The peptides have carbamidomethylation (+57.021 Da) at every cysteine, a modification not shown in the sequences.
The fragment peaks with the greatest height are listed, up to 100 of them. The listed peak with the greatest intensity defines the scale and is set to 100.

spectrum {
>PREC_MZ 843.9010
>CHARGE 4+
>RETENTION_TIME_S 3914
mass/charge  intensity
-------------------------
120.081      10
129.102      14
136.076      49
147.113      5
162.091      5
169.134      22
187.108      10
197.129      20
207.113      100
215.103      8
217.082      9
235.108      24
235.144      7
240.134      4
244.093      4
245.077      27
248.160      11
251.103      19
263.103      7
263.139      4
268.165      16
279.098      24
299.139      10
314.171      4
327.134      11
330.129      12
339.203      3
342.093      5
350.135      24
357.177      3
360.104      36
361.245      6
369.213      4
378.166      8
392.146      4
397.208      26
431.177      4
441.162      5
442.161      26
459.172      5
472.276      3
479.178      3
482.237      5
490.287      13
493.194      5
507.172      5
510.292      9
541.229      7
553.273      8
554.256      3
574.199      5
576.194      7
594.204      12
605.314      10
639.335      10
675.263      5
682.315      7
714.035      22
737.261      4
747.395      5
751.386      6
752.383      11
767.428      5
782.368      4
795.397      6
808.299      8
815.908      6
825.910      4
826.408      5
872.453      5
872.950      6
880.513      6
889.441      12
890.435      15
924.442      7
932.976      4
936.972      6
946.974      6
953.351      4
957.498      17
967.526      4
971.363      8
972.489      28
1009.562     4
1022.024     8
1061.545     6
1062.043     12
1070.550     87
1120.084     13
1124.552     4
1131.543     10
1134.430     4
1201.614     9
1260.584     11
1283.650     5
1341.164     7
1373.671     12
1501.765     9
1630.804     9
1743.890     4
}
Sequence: SFDEDVDYYVPVAEIEKLENQHFDEITK
Reliability: very strong, 99%
Close rivals: none
PTMs: none
Formula: C152H222N34O53
Backbone bonds with an ion: 24 of 27
Source protein: Cytochrome bo(3) ubiquinol oxidase subunit 1 (cyoB, P0ABJ0)
Position in protein: 629-656
Order taken from the database: S1-F2, V6-D7, N20-Q21
Assigned peaks: immonium F 120.08, y1-H2O 129.10, immonium Y 136.08, y1 147.11, internal VP-CO 169.13, internal DV-CO 187.11, internal VP 197.13, a2 207.11, internal DV 215.10, internal DE-CO 217.08, b2 235.11, internal YV-CO 235.14, internal EN 244.09, internal DE 245.08, y2 248.16, internal DY-CO 251.10, internal FD 263.10, internal YV 263.14, internal PVA 268.17, internal DY 279.10, internal YY-CO 299.14, internal AEI 314.17, internal YY 327.13, internal DVD 330.13, internal DED-H2O 342.09, b3 350.14, internal LEN 357.18, internal DED 360.10, y3 361.25, internal VDY 378.17, internal FDE 392.15, internal PVAE 397.21, internal DYY 442.16, internal DEDV 459.17, y4-H2O 472.28, b4 479.18, y4 490.29, internal DVDY 493.19, internal FDED 507.17, internal PVAEI 510.29, internal VDYY 541.23, b5-H2O 576.19, b5 594.20, y5 605.31, internal PVAEIE 639.34, b6-H2O 675.26, y18^3+ 714.04, y12^2+ 751.39, y6 752.38, b7 808.30, y13^2+ 815.91, y14^2+ 872.45, y14^2+ 13C 872.95, y7 889.44, y15^2+ 936.97, b8-H2O 953.35, b8 971.36, y16^2+ 972.49, y17^2+ 1022.02, y18-H2O^2+ 1061.55, y18-NH3^2+ 1062.04, y18^2+ 1070.55, y19^2+ 1120.08, y9 1131.54, b9 1134.43, y20^2+ 1201.61, y10 1260.58, y11 1373.67, y12 1501.77, y13 1630.80, y14 1743.89

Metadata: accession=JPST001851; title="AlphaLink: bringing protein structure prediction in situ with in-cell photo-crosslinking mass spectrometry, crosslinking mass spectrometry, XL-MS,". Material from Escherichia coli was analysed. Photo-leucine labelled E. coli UV-crosslinked in cells; membrane enrichment, SDS-PAGE in-gel trypsin digestion, SCX then SEC fractionation; C18 nanoLC on Orbitrap Fusion Lumos, DDA, decision-tree HCD, Orbitrap MS2. Sample conditions: run type: fraction series; strain: K12; material: cells; treatment: photo-leucine labelling and in-cell UV crosslinking; dose: 0.75 mM photo-leucine; time: 22 h growth; medium: M9 minimal medium with 0.2% glucose; extract: membrane fraction, crosslinked peptides enriched by SCX and SEC; fraction: SCX18_SEC6. Protease: trypsin. Measurements were performed with Orbitrap Fusion Lumos as the instrument.